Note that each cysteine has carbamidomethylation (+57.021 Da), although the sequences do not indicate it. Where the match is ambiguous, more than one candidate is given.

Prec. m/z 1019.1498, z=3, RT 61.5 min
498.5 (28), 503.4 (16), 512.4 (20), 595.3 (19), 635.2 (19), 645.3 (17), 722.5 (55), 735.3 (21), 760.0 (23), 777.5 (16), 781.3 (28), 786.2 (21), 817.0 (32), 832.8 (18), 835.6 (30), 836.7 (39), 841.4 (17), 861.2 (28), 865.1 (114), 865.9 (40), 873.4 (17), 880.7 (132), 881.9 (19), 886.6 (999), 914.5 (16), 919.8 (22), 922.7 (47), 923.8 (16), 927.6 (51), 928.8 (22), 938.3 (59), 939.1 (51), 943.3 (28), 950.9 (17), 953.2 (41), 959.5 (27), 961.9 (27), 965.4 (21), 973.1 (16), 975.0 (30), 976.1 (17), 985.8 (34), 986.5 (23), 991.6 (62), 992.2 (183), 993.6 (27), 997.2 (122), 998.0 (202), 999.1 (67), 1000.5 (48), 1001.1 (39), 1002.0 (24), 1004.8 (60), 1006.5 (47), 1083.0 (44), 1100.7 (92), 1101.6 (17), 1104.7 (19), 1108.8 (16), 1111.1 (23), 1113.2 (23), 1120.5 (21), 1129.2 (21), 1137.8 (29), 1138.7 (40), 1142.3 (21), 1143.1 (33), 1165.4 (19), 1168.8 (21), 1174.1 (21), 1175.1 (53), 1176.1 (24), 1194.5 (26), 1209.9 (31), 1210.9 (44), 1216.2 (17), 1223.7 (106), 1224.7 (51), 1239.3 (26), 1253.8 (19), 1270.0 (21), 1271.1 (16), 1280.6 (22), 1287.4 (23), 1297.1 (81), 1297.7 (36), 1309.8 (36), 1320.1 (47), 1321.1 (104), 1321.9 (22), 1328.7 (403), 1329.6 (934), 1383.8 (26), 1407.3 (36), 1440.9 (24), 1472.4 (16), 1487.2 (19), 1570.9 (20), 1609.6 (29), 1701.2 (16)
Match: ELGVPIVM(ox)HDYLTGGFTAN(deam)TSLSHYCR 0.85; alternatively ELGVPIVM(ox)HDYLTGGFTANTSLSHYCR via the M+1 peak 0.05
A deamidated peptide is hard to tell from a heavier isotope of the unmodified one.
Calculated mass: 3054.4215 Da; Precursor error: +2.0 ppm; Share of listed intensity explained: 33%; Cleavages seen: 8 of 26; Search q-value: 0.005; Protein: Ribulose bisphosphate carboxylase large chain (rbcL, O03042); Protein's organism: Arabidopsis thaliana; Neutral mass: 3054.428 Da
Peak labels (top candidate):
498.5	y3
722.5	y5
835.6	y6
880.7	y23-18^3
886.6	y23^3
922.7	y7
923.8	y7 iso1
1006.5	y8-17
1138.7	y9
1321.1	y23-17^2
1328.7	y23^2
1383.8	b12
1407.3	y25^2

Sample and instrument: Species sampled: Arabidopsis thaliana. Sample details: material: leaf; time: 6 weeks after germination; medium: soil, short-day; extract: Strep-Tactin XT affinity pull-down eluate. Digestion of the proteins employed trypsin. The fragmentation method was CID, and the measurements were made on Q Exactive HF. Fragment m/z values are accurate only to about 0.5.